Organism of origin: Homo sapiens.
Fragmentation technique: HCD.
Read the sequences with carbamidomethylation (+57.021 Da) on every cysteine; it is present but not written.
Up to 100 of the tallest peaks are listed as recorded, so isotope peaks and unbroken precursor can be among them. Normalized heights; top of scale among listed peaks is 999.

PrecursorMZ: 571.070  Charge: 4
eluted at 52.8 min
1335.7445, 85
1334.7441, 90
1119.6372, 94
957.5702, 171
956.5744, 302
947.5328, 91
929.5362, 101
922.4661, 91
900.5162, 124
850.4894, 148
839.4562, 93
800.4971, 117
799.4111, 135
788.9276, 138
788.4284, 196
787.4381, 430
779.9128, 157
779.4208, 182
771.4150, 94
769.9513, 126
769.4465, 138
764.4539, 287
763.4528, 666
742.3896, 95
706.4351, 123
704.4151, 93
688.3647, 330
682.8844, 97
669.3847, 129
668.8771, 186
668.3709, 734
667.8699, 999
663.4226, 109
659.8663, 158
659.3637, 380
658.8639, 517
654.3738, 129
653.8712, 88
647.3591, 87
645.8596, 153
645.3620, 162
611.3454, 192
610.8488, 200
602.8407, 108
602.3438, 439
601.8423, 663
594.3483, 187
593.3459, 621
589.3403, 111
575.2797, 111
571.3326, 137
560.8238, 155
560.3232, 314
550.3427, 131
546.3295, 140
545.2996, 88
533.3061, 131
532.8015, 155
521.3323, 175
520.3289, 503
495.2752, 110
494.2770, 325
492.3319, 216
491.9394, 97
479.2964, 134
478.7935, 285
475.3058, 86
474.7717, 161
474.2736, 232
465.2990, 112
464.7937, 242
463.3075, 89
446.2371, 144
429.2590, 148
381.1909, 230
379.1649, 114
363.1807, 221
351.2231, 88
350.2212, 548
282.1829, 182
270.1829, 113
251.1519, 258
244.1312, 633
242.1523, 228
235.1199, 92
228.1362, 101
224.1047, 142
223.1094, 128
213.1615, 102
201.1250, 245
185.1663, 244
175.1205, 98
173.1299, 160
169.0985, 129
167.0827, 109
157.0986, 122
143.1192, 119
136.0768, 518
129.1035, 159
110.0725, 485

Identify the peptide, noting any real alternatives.
1) LSVLHIHGVYTNPSGIVLHPAG | 99%

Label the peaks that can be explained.
110.0725 -> H immonium | 129.1035 -> internal GV-CO | 136.0768 -> Y immonium | 157.0986 -> internal GV | 169.0985 -> internal PA | 173.1299 -> a2 | 185.1663 -> internal VL-CO | 201.1250 -> b2 | 213.1615 -> internal VL | 235.1199 -> internal HP | 244.1312 -> y3 | 251.1519 -> internal LH | 270.1829 -> internal GIV | 282.1829 -> b3-H2O | 350.2212 -> internal VLH | 351.2231 -> internal VLH+i | 363.1807 -> y4-H2O | 379.1649 -> internal YTN | 381.1909 -> y4 | 429.2590 -> b8^2 | 463.3075 -> internal VLHI | 474.2736 -> y10^2 | 474.7717 -> y10^2+i | 478.7935 -> b9^2 | 479.2964 -> b9^2+i | 494.2770 -> y5 | 550.3427 -> b5 | 560.3232 -> b10^2 | 560.8238 -> b10^2+i | 593.3459 -> y6 | 594.3483 -> y6+i | 601.8423 -> b11-H2O^2 | 602.3438 -> b11-H2O^2+i | 602.8407 -> b11-H2O^2+2i | 610.8488 -> b11^2 | 611.3454 -> b11^2+i | 658.8639 -> b12-H2O^2 | 659.3637 -> b12-H2O^2+i | 659.8663 -> b12-H2O^2+2i | 663.4226 -> b6 | 667.8699 -> b12^2 | 668.3709 -> b12^2+i | 668.8771 -> b12^2+2i | 669.3847 -> b12^2+3i | 706.4351 -> y7 | 763.4528 -> y8 | 764.4539 -> y8+i | 779.4208 -> b15-H2O^2 | 779.9128 -> b15-NH3^2 | 788.4284 -> b15^2 | 788.9276 -> b15^2+i | 850.4894 -> y9 | 929.5362 -> y10-H2O | 947.5328 -> y10 | 956.5744 -> b9 | 957.5702 -> b9+i | 1119.6372 -> b10 | 1334.7441 -> b12 | 1335.7445 -> b12+i

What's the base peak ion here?
For m/z 667.8699, the assignment is b12^2: the first 12 residues (LSVLHIHGVYTN), charge 2+.

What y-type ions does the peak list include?
y3, y4, y5, y6, y7, y8, y9 and y10.

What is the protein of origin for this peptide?
Protein FAM118B (FAM118B, Q9BPY3), residues 200 to 221.